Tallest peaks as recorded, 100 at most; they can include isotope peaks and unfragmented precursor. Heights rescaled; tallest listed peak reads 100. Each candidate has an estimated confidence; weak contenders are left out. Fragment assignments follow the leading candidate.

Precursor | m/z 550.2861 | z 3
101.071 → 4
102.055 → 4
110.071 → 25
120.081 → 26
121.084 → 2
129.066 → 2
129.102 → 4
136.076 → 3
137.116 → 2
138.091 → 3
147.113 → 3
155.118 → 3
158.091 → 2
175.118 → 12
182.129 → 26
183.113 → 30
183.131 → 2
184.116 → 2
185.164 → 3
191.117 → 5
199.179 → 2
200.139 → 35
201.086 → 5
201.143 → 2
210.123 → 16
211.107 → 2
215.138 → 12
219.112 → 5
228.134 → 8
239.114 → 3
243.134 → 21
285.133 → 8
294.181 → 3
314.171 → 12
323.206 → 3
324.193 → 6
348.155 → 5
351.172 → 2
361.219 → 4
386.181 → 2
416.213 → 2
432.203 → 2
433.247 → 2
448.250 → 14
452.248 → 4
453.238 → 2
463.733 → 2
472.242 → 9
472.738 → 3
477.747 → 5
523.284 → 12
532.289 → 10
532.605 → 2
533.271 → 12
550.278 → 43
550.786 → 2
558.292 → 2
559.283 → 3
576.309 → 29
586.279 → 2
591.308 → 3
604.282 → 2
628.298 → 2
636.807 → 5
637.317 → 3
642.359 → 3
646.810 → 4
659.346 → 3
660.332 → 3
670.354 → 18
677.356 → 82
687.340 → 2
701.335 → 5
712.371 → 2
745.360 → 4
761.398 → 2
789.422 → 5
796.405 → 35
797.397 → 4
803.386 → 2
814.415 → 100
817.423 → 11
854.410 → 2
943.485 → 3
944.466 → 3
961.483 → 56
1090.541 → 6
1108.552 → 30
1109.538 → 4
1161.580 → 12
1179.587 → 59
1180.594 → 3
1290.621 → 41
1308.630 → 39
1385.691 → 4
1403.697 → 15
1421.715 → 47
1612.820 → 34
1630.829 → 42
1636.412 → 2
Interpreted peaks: y1+ (175.118) | y3+ (361.219) | y4+ (448.250) | y5+ (576.309) | y6+ (677.356) | y7+ (814.415) | y8+ (961.483) | y9+ (1108.552) | y10+ (1179.587) | y11+ (1308.630) | y12+ (1421.715) | b2+ (228.134) | y1-NH3+ (158.091) | y5-H2O+ (558.292) | y5-NH3+ (559.283) | y6-H2O+ (659.346) | y6-NH3+ (660.332) | y7-H2O+ (796.405) | y8-H2O++ (472.242) | y9-H2O+ (1090.541) | y10-H2O+ (1161.580) | y11-H2O+ (1290.621) | y12-H2O+ (1403.697) | b2-H2O+ (210.123) | b2-NH3+ (211.107) | b3-H2O+ (323.206) | b3-NH3+ (324.193) | b4-H2O+ (452.248) | b4-NH3+ (453.238) | b5-H2O+ (523.284) | b6-H2O+ (670.354) | b7-H2O+ (817.423) | b8-H2O++ (477.747) | a1+ (101.071) | a2+ (200.139) | internal AF-CO (191.117) | internal EA (201.086) | internal LE-CO (215.138) | internal AF (219.112) | internal HT (239.114) | internal LE (243.134) | internal FH (285.133) | internal LEA (314.171) | internal EAF (348.155) | internal FHT (386.181) | internal FFH (432.203) | immonium E (102.055) | immonium H (110.071) | immonium F (120.081) | immonium F isotope (121.084) | a2+ isotope (201.143) | y10+ isotope (1180.594)
Best candidate: QVLEAFFHTQSSVR
ID confidence: confident, 99%
Calculated monoisotopic mass: 1647.8369 Da
Bonds covered: 11 of 13
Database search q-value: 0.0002
Order taken from the database: Q1-V2, S12-V13

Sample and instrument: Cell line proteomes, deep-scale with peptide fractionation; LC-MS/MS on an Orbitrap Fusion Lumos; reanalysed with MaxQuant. The peptides result from digestion with trypsin. Data acquired on Orbitrap Fusion Lumos.